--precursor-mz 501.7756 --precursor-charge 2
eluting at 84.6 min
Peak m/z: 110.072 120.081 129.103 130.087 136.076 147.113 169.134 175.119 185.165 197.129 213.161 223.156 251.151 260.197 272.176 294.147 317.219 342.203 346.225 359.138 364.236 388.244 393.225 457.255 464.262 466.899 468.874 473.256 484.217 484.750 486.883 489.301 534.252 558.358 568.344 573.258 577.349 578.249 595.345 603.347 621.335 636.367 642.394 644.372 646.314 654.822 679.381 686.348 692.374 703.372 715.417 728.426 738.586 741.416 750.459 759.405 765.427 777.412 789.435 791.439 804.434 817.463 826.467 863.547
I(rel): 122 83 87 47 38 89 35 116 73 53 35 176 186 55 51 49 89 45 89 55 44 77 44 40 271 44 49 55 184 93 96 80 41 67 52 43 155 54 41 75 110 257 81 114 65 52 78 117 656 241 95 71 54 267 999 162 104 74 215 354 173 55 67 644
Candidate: NPVDIAFAR, confident, 99%
Elemental formula: C45H71N13O13 | Share of listed intensity explained: 21% | Bond coverage: 6 of 8 | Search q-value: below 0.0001 | From protein: Putative transmembrane protein (BN1205_043600, A0A125YHY0) | Protein positions: 353-361 | Taxon: Toxoplasma gondii | Residues whose order the peaks leave open: N1-P2, F7-A8
Fragment annotation: 175.119 is y1 +R; 393.225 is y3 +FA; 464.262 is y4 +A; 577.349 is y5 +I; 692.374 is y6 +D; 791.439 is y7 +V; 294.147 is b3-NH3; 120.081 is imm F

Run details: Species listed for the study: Homo sapiens and Toxoplasma gondii RH. Sample details: strain: RH AP2XII-1 mAID / AP2XI-2 mAID; material: infected human foreskin fibroblast cells; genotype: AP2XII-1 and AP2XI-2 conditional double knockdown (auxin-inducible degron); treatment: indole-3-acetic acid (AP2 depletion); time: 48 h; medium: DMEM with 10% fetal bovine serum. The proteins were cleaved with trypsin. Acquired on Q Exactive HF.